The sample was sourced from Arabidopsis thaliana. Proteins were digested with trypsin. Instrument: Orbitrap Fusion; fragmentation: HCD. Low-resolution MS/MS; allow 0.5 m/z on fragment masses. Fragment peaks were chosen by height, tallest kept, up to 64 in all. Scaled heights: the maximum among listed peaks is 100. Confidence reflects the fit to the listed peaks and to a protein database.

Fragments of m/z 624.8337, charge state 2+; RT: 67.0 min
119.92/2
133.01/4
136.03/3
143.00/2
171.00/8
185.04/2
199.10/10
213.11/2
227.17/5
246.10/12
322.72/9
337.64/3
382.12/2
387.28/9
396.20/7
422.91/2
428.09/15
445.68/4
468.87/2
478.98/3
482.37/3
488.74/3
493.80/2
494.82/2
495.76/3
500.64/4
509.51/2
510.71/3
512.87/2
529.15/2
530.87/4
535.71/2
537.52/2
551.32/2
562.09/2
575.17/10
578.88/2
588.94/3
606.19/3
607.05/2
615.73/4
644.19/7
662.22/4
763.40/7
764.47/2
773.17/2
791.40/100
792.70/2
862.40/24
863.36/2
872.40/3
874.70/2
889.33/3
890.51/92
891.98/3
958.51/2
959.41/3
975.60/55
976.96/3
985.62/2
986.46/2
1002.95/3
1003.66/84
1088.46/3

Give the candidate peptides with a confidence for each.
RVGDFSEVLIGG (99%)

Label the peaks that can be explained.
119.92 Imm-F; 133.01 y2; 246.10 y3; 322.72 b6-H2O²⁺; 387.28 b7-H2O²⁺; 428.09 b4; 575.17 b5; 644.19 b6-H2O; 662.22 b6; 763.40 a7; 773.17 b7-H2O; 791.40 b7; 862.40 a8; 872.40 b8-H2O; 890.51 b8; 1003.66 b9

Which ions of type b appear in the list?
b4, b5, b6, b7, b8 and b9.